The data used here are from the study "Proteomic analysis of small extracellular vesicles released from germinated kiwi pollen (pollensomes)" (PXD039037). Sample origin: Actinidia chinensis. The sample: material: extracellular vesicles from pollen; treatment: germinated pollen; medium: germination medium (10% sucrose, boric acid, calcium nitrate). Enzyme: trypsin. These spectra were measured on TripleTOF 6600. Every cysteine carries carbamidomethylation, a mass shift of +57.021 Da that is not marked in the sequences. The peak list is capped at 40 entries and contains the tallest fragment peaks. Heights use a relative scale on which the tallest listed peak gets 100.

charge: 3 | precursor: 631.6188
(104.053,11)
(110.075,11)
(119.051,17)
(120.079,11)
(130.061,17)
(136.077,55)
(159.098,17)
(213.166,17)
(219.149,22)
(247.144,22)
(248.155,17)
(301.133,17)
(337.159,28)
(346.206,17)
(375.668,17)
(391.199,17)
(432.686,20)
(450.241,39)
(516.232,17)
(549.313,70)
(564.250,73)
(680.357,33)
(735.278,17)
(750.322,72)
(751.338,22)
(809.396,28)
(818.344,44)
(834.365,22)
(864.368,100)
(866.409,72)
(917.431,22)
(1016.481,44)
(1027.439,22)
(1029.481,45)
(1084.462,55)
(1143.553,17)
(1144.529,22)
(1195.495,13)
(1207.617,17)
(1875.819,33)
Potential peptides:
1. AHQLVMEGYNWCQEK: 0.99
Modifications: only the fixed ones
Formula: C82H121N23O25S2
Backbone bonds with an ion: 9 of 14
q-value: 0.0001
Organism: Actinidia chinensis
Precursor neutral mass: 1891.835 Da
Order not fixed by the main ion series: A1-Q3, C12-K15
Fragment assignments: 864.368 y6+ | 564.250 y4+ | 750.322 y5+ | 866.409 b8+ | 549.313 b5+ | 136.077 imm. Y | 1084.462 y8+ | 1029.481 b9+ | 450.241 b4+ | 680.357 b6+ | 337.159 b3+ | 809.396 b7+ | 834.365 y13-NH3++ | 1027.439 y7+ | 432.686 y6++ | 375.668 y5++ | 1195.495 y9-H2O+ | 104.053 imm. M